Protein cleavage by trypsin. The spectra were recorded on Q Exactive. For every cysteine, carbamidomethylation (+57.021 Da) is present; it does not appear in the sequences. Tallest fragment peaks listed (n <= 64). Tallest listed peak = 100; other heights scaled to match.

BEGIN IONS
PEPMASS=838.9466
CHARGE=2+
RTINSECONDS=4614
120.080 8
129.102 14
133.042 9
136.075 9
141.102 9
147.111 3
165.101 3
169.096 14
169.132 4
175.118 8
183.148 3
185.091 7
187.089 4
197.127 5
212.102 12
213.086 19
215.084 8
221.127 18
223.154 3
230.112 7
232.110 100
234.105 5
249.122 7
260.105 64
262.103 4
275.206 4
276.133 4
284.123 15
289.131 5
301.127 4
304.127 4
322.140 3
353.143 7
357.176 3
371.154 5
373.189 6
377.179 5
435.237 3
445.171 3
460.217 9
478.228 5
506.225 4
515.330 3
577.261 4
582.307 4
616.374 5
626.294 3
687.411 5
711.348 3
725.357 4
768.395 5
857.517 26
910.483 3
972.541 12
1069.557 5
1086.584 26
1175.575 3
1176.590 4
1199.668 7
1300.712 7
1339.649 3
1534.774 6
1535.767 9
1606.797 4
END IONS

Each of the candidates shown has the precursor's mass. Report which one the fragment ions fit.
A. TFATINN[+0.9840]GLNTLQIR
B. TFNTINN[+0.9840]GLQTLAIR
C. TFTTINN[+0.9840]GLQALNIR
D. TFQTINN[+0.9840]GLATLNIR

Which one? D, TFQTINN[+0.9840]GLATLNIR. Matched b and y fragment ions: 3 for A, 2 for B, 3 for C and 12 for D.

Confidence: 99%
Explained peaks: 120.080 is immonium F, 175.118 is y1, 221.127 is a2, 249.122 is b2, 357.176 is N[+0.9840]GLA internal, 377.179 is b3, 460.217 is b4-H2O, 478.228 is b4, 515.330 is y4, 616.374 is y5, 687.411 is y6, 857.517 is y8, 972.541 is y9, 1069.557 is y10-NH3, 1086.584 is y10, 1199.668 is y11, 1300.712 is y12